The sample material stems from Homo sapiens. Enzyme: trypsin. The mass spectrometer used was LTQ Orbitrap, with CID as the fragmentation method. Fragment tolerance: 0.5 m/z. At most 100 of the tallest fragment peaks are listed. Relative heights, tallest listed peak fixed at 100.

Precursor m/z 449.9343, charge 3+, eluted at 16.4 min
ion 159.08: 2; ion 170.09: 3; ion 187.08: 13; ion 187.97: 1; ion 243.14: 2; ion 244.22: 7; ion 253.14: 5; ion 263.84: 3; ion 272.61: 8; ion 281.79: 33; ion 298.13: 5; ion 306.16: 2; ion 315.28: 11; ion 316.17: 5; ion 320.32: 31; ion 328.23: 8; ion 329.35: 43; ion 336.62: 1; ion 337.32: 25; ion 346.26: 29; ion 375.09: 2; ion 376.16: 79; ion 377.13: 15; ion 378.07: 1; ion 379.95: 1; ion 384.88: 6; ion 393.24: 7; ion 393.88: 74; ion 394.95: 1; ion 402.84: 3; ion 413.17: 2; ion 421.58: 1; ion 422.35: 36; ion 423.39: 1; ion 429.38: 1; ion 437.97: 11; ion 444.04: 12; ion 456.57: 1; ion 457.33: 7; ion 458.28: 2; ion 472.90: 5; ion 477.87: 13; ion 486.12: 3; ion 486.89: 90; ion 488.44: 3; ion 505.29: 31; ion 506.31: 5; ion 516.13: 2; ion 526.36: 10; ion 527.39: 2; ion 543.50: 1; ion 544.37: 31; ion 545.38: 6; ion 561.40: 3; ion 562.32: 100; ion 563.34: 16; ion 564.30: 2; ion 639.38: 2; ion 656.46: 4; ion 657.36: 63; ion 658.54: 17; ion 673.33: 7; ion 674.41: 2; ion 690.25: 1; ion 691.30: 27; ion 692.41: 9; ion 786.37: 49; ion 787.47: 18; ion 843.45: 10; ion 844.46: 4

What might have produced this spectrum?
(tmt)-VQSLEGEK(tmt), 99%

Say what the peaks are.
[(376.16, "y1 +K(tmt)"), (505.29, "y2 +E"), (253.14, "y2^2+"), (562.32, "y3 +G"), (281.79, "y3^2+"), (691.30, "y4 +E"), (346.26, "y4^2+"), (402.84, "y5^2+ +L"), (457.33, "b2 +(tmt)-VQ"), (544.37, "b3 +S"), (657.36, "b4 +L"), (786.37, "b5 +E"), (393.88, "b5^2+"), (843.45, "b6 +G"), (422.35, "b6^2+"), (486.89, "b7^2+ +E"), (673.33, "y4-H2O"), (337.32, "y4-H2O^2+"), (526.36, "b3-H2O"), (639.38, "b4-H2O"), (320.32, "b4-H2O^2+"), (384.88, "b5-H2O^2+"), (477.87, "b7-H2O^2+"), (272.61, "b3^2+ or y3-H2O^2+"), (329.35, "b4^2+ or b1"), (444.04, "precursor-H2O^3+"), (377.13, "y1 13C"), (458.28, "b2 13C"), (506.31, "y2 13C"), (527.39, "b3-H2O 13C"), (563.34, "y3 13C"), (658.54, "b4 13C"), (674.41, "y4-H2O 13C"), (692.41, "y4 13C"), (787.47, "b5 13C"), (844.46, "b6 13C")]

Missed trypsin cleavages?
Zero.

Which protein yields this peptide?
Microtubule-associated protein 1B (MAP1B, P46821), residues 1770 to 1777.

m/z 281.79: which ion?
Ion y3^2+ is the peak at m/z 281.79: the last 3 residues (GEK), charge 2+.